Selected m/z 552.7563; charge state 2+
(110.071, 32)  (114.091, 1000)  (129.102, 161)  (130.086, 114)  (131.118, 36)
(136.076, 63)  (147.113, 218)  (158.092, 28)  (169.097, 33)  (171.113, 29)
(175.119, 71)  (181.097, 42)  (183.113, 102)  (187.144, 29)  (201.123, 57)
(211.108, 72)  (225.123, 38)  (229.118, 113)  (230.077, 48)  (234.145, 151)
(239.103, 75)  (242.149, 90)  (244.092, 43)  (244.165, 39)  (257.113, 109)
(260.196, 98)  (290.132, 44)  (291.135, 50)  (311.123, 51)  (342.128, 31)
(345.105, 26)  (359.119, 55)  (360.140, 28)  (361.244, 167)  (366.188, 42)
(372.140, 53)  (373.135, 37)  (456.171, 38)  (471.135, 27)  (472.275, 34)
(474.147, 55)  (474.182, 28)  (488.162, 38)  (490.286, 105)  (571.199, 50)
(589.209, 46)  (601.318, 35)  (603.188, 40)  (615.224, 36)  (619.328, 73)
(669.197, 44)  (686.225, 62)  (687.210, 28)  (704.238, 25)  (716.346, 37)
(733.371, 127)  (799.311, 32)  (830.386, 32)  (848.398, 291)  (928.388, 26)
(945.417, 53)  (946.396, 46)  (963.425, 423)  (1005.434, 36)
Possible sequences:
1. (ac)-VDDNEETIK | 0.99
Theoretical neutral mass: 1103.4982 Da | Mass error: -0.2 ppm | Bond coverage: 8 of 8 | Protein: Adenylate kinase isoenzyme 1 (AK1, P00568) | Location: 139-147 | Protein's organism: Homo sapiens | Observed mass: 1103.498 Da | Residues whose order the peaks leave open: none
Assignments: {"114.091": "a1", "963.425": "y8", "848.398": "y7", "147.113": "y1", "361.244": "y3", "129.102": "y1-H2O", "733.371": "y6", "130.086": "y1-NH3", "229.118": "a2", "257.113": "b2", "490.286": "y4", "260.196": "y2", "239.103": "b2-H2O", "619.328": "y5", "474.147": "internal-DDNE", "359.119": "internal-DNE", "372.140": "b3", "945.417": "y8-H2O", "230.077": "internal-DN", "946.396": "y8-NH3", "244.092": "internal-NE", "488.162": "internal-DNEE", "716.346": "y6-NH3", "373.135": "internal-NEE", "615.224": "b5", "601.318": "y5-H2O", "472.275": "y4-H2O", "830.386": "y7-H2O", "342.128": "internal-EET-H2O", "360.140": "internal-EET", "474.182": "internal-NEET", "345.105": "internal-DDN"}

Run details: The sample material stems from Homo sapiens. The sample: clinical group: histologically normal; time: adult; material: testis; extract: SDS-PAGE gel protein fractionation; method: gel fractionation, LTQ Orbitrap Elite; fraction: 21. Digestion protease: trypsin. The experiment used HCD for fragmentation.